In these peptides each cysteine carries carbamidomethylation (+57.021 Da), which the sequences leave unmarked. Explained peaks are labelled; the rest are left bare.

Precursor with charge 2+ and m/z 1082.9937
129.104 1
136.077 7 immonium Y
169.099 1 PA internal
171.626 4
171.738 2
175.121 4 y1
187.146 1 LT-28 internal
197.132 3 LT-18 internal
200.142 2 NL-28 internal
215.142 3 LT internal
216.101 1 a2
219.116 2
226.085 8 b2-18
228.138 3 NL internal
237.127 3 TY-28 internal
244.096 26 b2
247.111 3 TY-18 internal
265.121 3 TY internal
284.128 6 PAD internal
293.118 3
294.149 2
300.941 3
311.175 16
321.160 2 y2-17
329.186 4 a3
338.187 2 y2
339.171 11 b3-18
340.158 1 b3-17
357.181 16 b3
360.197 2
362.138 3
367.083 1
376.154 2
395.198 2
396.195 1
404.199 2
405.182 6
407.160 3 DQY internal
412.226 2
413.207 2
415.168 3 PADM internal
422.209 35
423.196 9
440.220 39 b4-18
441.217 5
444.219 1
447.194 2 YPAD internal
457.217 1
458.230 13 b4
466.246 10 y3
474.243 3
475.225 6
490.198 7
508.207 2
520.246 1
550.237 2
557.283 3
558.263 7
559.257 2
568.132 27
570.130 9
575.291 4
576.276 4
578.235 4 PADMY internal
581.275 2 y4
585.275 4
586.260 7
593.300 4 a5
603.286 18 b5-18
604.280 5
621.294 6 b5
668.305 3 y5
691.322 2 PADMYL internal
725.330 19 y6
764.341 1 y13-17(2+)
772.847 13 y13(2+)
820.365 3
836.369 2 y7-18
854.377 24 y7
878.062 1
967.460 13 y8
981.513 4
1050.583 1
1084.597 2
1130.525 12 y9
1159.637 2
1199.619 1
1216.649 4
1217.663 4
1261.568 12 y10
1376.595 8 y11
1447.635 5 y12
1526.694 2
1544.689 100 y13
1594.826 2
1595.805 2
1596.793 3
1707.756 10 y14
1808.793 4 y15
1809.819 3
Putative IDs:
1. ENLTYPADMYLEGSDQYR	99%
PTMs: none; Precursor mass error: +14.3 ppm; Explained intensity: 65%; Protein's organism: Carnobacterium maltaromaticum

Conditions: Sample conditions: material: bacterial cells; medium: meat simulation medium; time: exponential growth phase. Protein digestion was performed with trypsin. The peptide ions were fragmented by HCD; the mass spectrometer was Q Exactive HF-X.